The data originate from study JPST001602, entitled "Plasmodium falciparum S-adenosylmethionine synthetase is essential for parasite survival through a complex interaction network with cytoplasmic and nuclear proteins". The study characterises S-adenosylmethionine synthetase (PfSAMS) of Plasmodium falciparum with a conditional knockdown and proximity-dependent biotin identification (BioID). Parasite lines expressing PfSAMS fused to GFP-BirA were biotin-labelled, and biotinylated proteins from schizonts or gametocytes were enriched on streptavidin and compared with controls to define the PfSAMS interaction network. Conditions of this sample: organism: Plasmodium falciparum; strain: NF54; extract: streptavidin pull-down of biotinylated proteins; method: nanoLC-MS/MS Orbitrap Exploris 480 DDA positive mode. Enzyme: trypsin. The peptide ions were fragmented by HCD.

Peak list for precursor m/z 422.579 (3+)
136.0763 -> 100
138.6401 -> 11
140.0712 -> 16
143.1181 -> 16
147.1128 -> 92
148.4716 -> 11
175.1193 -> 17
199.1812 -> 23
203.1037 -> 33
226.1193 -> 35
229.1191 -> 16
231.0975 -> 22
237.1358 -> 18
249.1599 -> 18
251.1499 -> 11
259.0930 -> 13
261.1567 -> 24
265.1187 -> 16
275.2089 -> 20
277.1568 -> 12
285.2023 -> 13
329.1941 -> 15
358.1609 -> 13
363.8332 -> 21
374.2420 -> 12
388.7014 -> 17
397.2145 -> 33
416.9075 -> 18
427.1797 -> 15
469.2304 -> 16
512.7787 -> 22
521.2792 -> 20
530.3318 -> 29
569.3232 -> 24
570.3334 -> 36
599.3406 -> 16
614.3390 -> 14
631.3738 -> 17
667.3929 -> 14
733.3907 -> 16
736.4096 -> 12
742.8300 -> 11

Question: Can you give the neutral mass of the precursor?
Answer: From (m/z − 1.00728) × 3 we get 1264.715 Da.

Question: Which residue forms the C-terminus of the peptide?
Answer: Lysine [K].

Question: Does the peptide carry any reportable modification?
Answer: No modification to report.

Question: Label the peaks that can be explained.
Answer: 147.11 (y1+ +K), 261.16 (y2+ +N), 374.24 (y3+ +I), 530.33 (y5+ +GV), 667.39 (y6+ +H), 512.78 (y9++ +DEL), 569.32 (y10++ +L), 599.34 (b5+), 736.41 (b6+ +H), 397.21 (b7++ +G), 469.23 (b4-NH3+), 388.70 (b7-NH3++), 416.91 (precursor-NH3+++), 358.16 (internal LDE)

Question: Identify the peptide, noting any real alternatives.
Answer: KLDELHGVINK, probability 0.99

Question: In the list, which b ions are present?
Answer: b5, b6 and b7.